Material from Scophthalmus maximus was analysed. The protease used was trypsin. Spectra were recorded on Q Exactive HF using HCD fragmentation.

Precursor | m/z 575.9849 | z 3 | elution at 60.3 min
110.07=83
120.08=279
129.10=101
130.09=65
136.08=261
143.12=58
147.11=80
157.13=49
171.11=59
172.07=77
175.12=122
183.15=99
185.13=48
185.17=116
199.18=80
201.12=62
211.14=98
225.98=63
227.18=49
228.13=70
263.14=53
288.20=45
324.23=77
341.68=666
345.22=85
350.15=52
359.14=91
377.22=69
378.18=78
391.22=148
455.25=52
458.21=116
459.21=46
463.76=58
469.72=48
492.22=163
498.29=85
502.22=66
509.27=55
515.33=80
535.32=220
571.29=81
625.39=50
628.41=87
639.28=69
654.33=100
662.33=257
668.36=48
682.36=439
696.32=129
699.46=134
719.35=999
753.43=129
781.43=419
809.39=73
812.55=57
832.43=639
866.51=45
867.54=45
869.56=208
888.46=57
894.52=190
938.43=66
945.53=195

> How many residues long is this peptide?
16 residues in total.

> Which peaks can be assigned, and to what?
719.35 y7
832.43 y8
682.36 b6
781.43 b7
662.33 y6
535.32 b5
945.53 y9
894.52 b8
492.22 y4
458.21 internal-PNM[Oxidation]V
129.10 y1-H2O
183.15 a2
211.14 b2
359.14 internal-PNM[Oxidation]
571.29 internal-PNM[Oxidation]VL
199.18 internal-LL-CO
147.11 y1
378.18 y3
324.23 b3
228.13 internal-IN
130.09 y1-NH3
201.12 y2-NH3
171.11 internal-IG
143.12 internal-IG-CO
227.18 internal-LL
459.21 internal-INC[Carbamidomethyl]A

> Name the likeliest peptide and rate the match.
PLLPNM[Oxidation]VLIGGINC[Carbamidomethyl]AK
P(correct): 0.99

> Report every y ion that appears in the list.
y1, y3, y4, y6, y7, y8 and y9.

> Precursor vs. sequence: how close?
Theoretical m/z 575.9845; mass error +0.7 ppm.

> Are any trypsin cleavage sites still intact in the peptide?
Missed sites: 0.